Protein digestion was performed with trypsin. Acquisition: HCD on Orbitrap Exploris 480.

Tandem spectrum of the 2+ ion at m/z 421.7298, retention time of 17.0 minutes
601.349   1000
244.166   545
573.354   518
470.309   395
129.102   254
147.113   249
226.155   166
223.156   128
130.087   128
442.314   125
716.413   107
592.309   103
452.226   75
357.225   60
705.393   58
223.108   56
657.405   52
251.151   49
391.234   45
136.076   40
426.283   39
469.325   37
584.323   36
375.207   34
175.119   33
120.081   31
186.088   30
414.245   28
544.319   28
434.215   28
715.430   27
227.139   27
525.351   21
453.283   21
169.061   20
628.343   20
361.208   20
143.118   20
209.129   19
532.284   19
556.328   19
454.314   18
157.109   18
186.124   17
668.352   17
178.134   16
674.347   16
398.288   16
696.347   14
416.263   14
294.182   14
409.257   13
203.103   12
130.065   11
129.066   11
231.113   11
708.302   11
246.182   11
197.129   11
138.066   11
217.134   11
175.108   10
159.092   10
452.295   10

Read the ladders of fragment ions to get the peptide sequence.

Precursor m/z = 421.7298, charge = 2+, neutral mass = 841.445 Da.

y ladder, starting at 19.018 for water plus a proton, read from the C-terminus:
y1 147.113: +128.095 = K
y2 294.182: +147.069 = F
y3 391.234: +97.052 = P
y? 592.309: +201.075 = a gap consistent with N + S
y? 705.393: +113.084 = L/I
Subtracting the last y ion from MH+: 137.06 = H

b series, N-terminal end first, starting from the mass of a proton (1.007):
b2 251.151: +250.144 = a gap consistent with H + L/I
b? 452.226: +201.075 = a gap consistent with N + S
b? 696.347: +244.121 = a gap consistent with F + P, or L/I + M
Final b -> MH+ less water: 128.09 = K

Result: HL[gap 201.075]PFK, incomplete where a mass is shown. Any L could be I.

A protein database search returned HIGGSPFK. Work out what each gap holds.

201.075 Da is GGS, whose residues add up to 201.075.
Calculated mass 841.445 Da; observed 841.445 Da.

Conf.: firm, 98%
Fragment matches:
120.081 → imm F
129.102 → y1-H2O+
130.087 → y1-NH3+
147.113 → y1+
223.156 → a2+
251.151 → b2+
294.182 → y2+
391.234 → y3+
434.215 → b5-H2O+
452.226 → b5+
592.309 → y6+
668.352 → a7+
696.347 → b7+
705.393 → y7+